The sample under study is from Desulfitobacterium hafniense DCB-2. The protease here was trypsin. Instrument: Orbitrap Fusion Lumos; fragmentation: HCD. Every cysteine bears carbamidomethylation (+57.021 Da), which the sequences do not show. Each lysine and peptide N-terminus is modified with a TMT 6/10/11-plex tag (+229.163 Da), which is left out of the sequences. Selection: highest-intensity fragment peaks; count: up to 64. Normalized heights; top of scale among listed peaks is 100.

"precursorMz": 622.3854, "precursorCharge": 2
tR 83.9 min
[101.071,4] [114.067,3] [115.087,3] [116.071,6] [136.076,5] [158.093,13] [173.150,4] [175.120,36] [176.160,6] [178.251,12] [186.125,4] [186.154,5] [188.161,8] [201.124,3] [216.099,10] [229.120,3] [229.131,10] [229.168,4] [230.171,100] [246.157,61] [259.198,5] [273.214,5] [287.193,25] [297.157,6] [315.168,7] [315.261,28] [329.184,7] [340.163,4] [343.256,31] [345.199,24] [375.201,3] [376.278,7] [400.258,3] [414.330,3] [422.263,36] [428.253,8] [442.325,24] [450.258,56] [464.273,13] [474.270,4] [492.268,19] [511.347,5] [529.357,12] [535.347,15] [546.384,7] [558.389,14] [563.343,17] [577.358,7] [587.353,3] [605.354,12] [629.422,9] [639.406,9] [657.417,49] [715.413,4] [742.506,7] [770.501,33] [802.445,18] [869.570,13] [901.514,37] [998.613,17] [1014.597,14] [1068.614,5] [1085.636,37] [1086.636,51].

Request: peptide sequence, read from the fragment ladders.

Precursor record: m/z 622.3854 | charge 2+ | neutral mass 1242.756 Da.

y series, read from the C-terminus, starting from water plus a proton (19.018):
y1 175.120: +156.102 = R
y2 246.157: +71.037 = A
y3 375.201: +129.044 = E
y4 474.270: +99.069 = V
y5 587.353: +113.083 = L/I
y6 715.413: +128.060 = Q
y7 802.445: +87.032 = S
y8 901.514: +99.069 = V
Delta mass, final y ion to intact peptide (MH+): 342.25 = L/I with the terminal +229.16

b series, read from the N-terminus, starting from a proton (1.007):
b1 343.256: +342.249 = L/I with the terminal +229.16
b2 442.325: +99.069 = V
b3 529.357: +87.032 = S
b4 657.417: +128.060 = Q
b5 770.501: +113.084 = L/I
b6 869.570: +99.069 = V
b7 998.613: +129.043 = E
From the last b ion up to MH+ less water: 227.14 = a gap that may be A + R, or L/I + N, or Q + V (this step gives no order)

matched_peptide = IVSQIVEAR; calculated_mass = 1242.750 Da. The steps do not tell L from I, so the letters chosen there are not shown by the ladders.

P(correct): 99%
Labelled peaks:
m/z 175.120: y1
m/z 246.157: y2
m/z 375.201: y3
m/z 474.270: y4
m/z 587.353: y5
m/z 715.413: y6
m/z 802.445: y7
m/z 901.514: y8
m/z 343.256: b1
m/z 442.325: b2
m/z 529.357: b3
m/z 657.417: b4
m/z 770.501: b5
m/z 869.570: b6
m/z 998.613: b7
m/z 158.093: y1-NH3
m/z 229.131: y2-NH3
m/z 511.347: b3-H2O
m/z 639.406: b4-H2O
m/z 315.261: a1
m/z 414.330: a2
m/z 629.422: a4
m/z 742.506: a5
m/z 201.124: internal-VE-CO
m/z 216.099: internal-SQ
m/z 229.120: internal-VE
m/z 297.157: internal-VSQ-H2O
m/z 315.168: internal-VSQ
m/z 329.184: internal-SQI
m/z 428.253: internal-VSQI
m/z 101.071: Imm-Q
m/z 230.171: intact tag